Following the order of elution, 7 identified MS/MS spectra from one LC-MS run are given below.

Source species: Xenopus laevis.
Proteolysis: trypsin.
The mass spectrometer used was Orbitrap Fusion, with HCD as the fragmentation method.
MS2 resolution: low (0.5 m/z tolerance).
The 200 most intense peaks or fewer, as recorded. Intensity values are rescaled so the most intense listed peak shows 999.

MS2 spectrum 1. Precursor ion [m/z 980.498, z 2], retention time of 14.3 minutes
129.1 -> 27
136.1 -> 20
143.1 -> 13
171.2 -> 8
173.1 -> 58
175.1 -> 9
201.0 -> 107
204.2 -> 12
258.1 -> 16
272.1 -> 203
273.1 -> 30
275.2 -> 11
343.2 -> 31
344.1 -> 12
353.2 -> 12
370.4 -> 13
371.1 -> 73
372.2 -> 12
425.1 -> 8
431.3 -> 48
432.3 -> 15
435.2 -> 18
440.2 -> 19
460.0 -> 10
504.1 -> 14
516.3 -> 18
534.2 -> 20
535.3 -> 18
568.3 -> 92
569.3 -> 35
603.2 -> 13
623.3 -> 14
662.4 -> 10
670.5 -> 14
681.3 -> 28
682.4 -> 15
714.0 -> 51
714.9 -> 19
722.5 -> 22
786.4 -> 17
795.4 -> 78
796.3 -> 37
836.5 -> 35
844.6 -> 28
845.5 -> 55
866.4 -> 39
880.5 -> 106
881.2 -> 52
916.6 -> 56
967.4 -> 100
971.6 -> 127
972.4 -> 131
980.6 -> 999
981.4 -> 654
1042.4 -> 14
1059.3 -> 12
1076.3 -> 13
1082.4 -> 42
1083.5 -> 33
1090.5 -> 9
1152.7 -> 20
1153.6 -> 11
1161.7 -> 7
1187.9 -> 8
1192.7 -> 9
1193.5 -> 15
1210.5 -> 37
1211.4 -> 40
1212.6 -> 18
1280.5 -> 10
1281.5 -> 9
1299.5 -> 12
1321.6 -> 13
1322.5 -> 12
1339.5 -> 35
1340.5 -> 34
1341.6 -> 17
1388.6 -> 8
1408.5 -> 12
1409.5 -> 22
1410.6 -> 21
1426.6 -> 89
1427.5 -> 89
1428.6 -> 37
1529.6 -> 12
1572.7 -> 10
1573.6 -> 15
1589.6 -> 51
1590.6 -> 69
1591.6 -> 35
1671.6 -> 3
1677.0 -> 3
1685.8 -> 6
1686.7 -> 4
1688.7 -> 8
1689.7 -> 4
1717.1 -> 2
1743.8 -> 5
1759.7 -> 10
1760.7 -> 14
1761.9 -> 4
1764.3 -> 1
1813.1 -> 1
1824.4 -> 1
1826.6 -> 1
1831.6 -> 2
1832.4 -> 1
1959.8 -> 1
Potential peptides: {"TVAVYSEQDTGQIHRQK": "secure"}
Mods: none; Explained intensity: 45%
Ions assigned: y1-H2O 129.1, imm(Y) 136.1, a2 173.1, b2 201.0, y2-NH3 258.1, b3 272.1, y2 275.2, a4 343.2, b4-H2O 353.2, b4 371.1, b4 13C 372.2, y3 431.3, y3 13C 432.3, b5-H2O 516.3, b5 534.2, y4 568.3, y4 13C 569.3, b6-H2O 603.2, y5 681.3, y5 13C 682.4, y12++ 714.0, y13-H2O++ 786.4, y13++ 795.4, y7 866.4, y15++ 880.5, y8 967.4, parent-H2O++ 971.6, parent-NH3++ 972.4, b10-H2O 1076.3, y9 1082.4, y9 13C 1083.5, y10-NH3 1193.5, y10 1210.5, y11-H2O 1321.6, y11 1339.5, y11 13C 1340.5, y12-H2O 1408.5, y12-NH3 1409.5, y12-NH3 13C 1410.6, y12 1426.6, y12 13C 1427.5, b14 1529.6, y13-NH3 1572.7, y13 1589.6, b15 1685.8, b15 13C 1686.7, y14 1688.7, y14 13C 1689.7, y15 1759.7, y15 13C 1760.7

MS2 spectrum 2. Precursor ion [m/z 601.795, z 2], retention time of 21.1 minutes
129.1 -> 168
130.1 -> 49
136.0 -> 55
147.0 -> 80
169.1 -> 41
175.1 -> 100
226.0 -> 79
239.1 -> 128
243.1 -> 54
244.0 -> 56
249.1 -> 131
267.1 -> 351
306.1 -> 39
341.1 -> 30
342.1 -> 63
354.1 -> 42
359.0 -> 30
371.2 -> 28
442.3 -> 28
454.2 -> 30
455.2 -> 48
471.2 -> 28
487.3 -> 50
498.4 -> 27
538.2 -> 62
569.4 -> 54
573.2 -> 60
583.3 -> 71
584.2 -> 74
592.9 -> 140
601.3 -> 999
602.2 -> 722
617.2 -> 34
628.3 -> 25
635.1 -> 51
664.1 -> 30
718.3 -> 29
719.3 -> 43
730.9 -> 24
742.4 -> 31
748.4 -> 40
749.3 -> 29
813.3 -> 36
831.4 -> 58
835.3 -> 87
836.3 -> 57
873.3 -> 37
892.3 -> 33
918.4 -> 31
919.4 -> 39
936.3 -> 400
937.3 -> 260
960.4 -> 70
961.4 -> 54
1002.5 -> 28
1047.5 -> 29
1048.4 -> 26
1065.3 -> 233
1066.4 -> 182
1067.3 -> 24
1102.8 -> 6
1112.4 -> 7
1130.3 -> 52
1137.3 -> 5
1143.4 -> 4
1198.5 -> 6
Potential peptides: {"HETSLETVMR": "secure"}
Mods: none; Explained intensity: 40%
Ions assigned: y1 175.1, a2 239.1, b2-H2O 249.1, b2 267.1, y2 306.1, b4 455.2, parent-H2O++ 592.9, y5-H2O 617.2, y5 635.1, y6 748.4, y7 835.3, y7 13C 836.3, y8-H2O 918.4, y8-NH3 919.4, y8 936.3, y8 13C 937.3, y9-H2O 1047.5, y9 1065.3, y9 13C 1066.4

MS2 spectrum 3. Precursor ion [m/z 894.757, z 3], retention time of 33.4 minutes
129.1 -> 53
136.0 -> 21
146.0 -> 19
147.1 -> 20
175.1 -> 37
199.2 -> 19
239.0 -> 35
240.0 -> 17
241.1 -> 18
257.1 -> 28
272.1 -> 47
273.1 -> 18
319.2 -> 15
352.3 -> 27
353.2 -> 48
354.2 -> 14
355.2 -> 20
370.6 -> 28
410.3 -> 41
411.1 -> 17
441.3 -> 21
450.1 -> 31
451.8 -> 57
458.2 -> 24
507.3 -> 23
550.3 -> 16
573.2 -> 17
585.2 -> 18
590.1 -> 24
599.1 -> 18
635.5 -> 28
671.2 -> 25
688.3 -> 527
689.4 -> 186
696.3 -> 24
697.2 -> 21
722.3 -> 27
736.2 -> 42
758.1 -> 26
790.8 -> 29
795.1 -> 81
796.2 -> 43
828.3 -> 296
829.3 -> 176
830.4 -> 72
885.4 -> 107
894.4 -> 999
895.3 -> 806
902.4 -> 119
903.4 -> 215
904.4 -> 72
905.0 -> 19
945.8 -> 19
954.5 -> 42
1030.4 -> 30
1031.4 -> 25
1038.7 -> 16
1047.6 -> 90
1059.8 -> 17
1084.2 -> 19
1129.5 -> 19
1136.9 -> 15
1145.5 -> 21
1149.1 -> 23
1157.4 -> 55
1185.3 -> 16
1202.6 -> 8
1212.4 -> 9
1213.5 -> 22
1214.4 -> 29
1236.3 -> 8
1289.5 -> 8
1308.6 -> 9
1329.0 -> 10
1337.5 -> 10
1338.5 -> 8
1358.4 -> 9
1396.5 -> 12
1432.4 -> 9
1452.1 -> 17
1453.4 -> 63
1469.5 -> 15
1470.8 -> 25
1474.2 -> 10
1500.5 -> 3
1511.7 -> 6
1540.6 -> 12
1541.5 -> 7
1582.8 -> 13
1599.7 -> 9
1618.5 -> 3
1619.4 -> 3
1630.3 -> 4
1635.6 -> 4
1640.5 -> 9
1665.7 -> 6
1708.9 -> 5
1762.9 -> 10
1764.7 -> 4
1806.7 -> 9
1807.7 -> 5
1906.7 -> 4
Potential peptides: {"QQLGYGETPQQGSYDQPGYGQKPR": "secure"}
Mods: none; Explained intensity: 28%
Ions assigned: b2++ 129.1, imm(Y) 136.0, y1 175.1, b2-H2O 239.0, b2 257.1, y2 272.1, b3-H2O 352.3, b3-NH3 353.2, b3-NH3 13C 354.2, b4-NH3 410.3, y8++ 451.8, y5 585.2, b5 590.1, b13++ 688.3, y14++ 790.8, y8-NH3 885.4, y8 902.4, y16++ 903.4, y9 1030.4, y10 1145.5, y21++ 1157.4, y15 1708.9

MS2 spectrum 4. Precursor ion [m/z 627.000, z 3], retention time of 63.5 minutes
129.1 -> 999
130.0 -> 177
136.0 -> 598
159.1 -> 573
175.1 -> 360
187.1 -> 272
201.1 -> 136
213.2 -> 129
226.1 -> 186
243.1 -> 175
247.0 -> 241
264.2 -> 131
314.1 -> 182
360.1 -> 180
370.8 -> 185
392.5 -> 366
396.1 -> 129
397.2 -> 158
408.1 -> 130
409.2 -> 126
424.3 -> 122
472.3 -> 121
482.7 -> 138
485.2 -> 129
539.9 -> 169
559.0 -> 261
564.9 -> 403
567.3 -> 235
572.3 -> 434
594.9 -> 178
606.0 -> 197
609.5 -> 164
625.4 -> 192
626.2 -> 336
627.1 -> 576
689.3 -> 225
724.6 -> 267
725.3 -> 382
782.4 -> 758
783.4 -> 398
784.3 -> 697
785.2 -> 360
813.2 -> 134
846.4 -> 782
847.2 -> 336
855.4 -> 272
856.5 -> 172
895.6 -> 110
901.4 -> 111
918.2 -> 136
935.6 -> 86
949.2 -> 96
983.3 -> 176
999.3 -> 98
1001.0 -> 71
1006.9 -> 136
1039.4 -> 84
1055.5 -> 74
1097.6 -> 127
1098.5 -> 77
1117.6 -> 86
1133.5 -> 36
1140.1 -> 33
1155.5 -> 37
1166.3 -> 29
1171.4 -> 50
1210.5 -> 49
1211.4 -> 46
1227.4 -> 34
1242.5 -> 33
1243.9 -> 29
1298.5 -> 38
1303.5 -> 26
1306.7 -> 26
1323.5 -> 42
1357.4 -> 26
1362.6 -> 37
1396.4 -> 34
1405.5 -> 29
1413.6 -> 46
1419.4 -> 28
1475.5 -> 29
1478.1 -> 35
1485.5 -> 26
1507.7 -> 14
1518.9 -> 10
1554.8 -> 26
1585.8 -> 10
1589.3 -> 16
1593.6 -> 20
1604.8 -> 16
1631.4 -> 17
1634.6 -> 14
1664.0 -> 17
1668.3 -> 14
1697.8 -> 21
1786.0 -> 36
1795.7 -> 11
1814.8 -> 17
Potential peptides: {"QYYTLLNKAPDFLHR": "secure"}
Mods: none; Explained intensity: 32%
Ions assigned: imm(Y) 136.0, y1 175.1, y3++ 213.2, a2 264.2, y6++ 392.5, y3-NH3 408.1, y4 572.3, y10++ 606.0, b6 782.4, b6 13C 783.4, y6 784.3, y6 13C 785.2, y7 855.4, y7 13C 856.5, y9 1097.6, y9 13C 1098.5, y10 1210.5, y10 13C 1211.4, y11-NH3 1306.7

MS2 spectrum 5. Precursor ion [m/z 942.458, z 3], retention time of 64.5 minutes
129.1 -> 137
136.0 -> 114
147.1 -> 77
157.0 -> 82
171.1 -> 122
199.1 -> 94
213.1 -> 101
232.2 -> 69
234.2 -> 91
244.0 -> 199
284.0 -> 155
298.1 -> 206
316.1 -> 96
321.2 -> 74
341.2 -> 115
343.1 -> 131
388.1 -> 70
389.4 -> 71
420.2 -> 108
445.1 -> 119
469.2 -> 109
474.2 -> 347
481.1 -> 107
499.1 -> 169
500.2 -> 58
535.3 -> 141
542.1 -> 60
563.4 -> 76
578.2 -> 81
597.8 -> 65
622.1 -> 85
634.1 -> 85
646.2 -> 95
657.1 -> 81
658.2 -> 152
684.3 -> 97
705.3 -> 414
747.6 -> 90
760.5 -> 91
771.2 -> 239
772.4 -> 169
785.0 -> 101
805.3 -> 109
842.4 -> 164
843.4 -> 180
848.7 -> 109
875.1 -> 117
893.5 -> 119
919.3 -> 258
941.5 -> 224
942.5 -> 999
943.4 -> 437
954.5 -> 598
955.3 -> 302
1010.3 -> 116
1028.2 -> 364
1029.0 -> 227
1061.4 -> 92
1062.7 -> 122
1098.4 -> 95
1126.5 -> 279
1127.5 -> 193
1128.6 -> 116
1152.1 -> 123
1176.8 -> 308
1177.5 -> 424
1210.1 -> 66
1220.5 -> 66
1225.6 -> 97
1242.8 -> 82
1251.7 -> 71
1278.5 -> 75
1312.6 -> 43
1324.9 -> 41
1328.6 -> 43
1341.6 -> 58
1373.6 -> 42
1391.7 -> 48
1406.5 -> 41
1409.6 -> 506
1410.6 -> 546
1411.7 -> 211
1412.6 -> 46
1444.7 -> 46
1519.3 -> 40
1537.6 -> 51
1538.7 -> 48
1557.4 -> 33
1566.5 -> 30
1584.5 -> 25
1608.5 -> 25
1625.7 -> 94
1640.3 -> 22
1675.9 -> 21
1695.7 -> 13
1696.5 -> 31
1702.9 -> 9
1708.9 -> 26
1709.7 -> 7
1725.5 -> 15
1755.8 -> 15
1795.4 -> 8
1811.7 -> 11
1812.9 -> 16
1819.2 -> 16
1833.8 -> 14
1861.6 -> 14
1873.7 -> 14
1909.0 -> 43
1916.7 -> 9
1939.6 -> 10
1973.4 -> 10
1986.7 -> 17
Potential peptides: {"IGSTDPEAFPDASQPSVGQVAHVDVSSK": "secure"}
Mods: none; Explained intensity: 39%
Ions assigned: y1-H2O 129.1, y1 147.1, b2 171.1, y2 234.2, y3 321.2, b4-H2O 341.2, y4 420.2, b5 474.2, y5 535.3, y6 634.1, y14++ 705.3, y15-H2O++ 760.5, b8 or y7 771.2, y23+++ 785.0, y8 842.4, y17++ 848.7, y19++ 954.5, y20++ or b21++ 1028.2, y11 1126.5, y11 13C 1127.5, y23++ 1176.8, y12 1225.6, y13 1312.6, y14-H2O 1391.7, y14 1409.6, y14 13C 1410.6, y15 1537.6, y15 13C 1538.7, y17 1695.7

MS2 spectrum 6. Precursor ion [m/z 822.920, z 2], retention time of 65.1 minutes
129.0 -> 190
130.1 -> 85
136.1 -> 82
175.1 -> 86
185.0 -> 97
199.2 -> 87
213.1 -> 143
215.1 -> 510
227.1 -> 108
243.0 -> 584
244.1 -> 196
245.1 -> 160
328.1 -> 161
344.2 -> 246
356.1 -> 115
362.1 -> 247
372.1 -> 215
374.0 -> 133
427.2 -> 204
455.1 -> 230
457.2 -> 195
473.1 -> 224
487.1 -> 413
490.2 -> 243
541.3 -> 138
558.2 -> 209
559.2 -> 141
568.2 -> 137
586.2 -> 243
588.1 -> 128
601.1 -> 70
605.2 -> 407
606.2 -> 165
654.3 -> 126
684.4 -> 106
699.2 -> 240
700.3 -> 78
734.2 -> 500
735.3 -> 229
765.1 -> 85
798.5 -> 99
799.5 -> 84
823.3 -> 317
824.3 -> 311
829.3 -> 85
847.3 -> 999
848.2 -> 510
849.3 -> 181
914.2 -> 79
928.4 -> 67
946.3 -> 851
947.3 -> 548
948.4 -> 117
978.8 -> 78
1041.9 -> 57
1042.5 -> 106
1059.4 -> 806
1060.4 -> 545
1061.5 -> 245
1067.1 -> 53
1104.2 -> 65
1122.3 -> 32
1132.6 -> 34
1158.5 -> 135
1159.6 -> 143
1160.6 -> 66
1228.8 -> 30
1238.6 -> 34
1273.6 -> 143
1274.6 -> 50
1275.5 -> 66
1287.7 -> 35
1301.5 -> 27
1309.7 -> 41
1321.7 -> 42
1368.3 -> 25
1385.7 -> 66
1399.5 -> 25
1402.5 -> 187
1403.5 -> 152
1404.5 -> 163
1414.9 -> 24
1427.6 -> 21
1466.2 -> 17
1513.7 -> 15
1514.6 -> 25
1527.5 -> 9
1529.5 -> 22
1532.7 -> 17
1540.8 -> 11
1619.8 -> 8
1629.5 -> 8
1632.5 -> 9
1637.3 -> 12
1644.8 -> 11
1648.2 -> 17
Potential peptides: {"LEEDVLVLEDQNTK": "secure"}
Mods: none; Explained intensity: 67%
Ions assigned: y1-H2O 129.0, a2 215.1, b2 243.0, a3 or y3-H2O 344.2, y3 362.1, b3 372.1, y4-NH3 473.1, b4 487.1, y4 490.2, a5 558.2, b5-H2O 568.2, b5 586.2, y5-NH3 588.1, y5 605.2, y5 13C 606.2, b6 699.2, b6 13C 700.3, y6 734.2, y6 13C 735.3, b7 798.5, y7-H2O 829.3, y7 847.3, y7 13C 848.2, y8-H2O 928.4, y8 946.3, y8 13C 947.3, y9-NH3 1042.5, y9 1059.4, y9 13C 1060.4, y10 1158.5, y11 1273.6, y11 13C 1274.6, y12-NH3 1385.7, y12 1402.5, y12 13C 1403.5, y13-NH3 1514.6

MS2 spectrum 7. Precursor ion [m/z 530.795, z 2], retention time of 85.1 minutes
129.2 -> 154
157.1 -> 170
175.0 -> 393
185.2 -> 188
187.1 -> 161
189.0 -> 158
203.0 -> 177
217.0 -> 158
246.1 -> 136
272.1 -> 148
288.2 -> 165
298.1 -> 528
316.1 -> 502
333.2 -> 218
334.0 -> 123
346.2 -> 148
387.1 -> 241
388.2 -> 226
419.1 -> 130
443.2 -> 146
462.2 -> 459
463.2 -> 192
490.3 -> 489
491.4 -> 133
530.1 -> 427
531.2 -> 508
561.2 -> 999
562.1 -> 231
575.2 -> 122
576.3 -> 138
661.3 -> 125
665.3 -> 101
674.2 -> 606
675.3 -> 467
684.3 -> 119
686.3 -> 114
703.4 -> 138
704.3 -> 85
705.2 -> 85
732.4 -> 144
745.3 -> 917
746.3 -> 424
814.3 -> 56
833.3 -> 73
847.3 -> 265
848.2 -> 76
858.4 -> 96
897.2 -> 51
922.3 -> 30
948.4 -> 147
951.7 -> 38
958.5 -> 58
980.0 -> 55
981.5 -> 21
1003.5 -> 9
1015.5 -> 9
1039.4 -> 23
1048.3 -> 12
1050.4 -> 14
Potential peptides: {"DSLALAAMLR": "secure"}
Mods: none; Explained intensity: 49%
Ions assigned: y1 or a2 175.0, b2 203.0, y2 288.2, b3-H2O 298.1, b3 316.1, b4 387.1, y3 419.1, y4 490.3, y4 13C 491.4, y5 561.2, y5 13C 562.1, y6 674.2, y7 745.3, y7 13C 746.3, y8 858.4